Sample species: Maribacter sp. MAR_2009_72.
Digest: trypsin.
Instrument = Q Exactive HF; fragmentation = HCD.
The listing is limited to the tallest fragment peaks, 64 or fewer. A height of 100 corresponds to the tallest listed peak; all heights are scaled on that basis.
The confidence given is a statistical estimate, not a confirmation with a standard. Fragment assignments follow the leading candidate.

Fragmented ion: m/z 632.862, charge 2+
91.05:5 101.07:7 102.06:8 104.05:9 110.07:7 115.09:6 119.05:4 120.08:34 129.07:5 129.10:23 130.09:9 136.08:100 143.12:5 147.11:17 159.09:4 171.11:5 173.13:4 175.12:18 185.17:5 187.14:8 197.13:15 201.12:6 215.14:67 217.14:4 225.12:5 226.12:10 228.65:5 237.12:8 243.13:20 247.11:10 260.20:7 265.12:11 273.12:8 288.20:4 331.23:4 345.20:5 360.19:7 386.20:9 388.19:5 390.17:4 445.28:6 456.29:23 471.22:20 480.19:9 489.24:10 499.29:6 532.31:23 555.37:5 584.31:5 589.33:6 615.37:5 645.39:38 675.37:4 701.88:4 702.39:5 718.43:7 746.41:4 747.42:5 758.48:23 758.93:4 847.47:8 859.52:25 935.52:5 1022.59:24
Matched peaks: y1 at 147.11, y2 at 260.20, y3 at 331.23, y4 at 445.28, y5 at 532.31, y6 at 645.39, y7 at 758.48, y8 at 859.52, y9 at 1022.59, b2 at 243.13, y1-H2O at 129.10, y1-NH3 at 130.09, b2-H2O at 225.12, b3-H2O at 388.19, b4-H2O at 489.24, a1 at 102.06, a2 at 215.14, internal-LS-CO at 173.13, internal-LS at 201.12, internal-YT-CO at 237.12, internal-YT-H2O at 247.11, internal-YT at 265.12, internal-SNA at 273.12, internal-LSNA at 386.20, Y immonium at 136.08
Peptide candidates:
- ELYTLLSNAIK (99%)
Formula: C58H97N13O18; Monoisotopic mass: 1263.7075 Da; Share of listed intensity explained: 61%; Cleavages seen: 9 of 10; Neutral mass: 1263.709 Da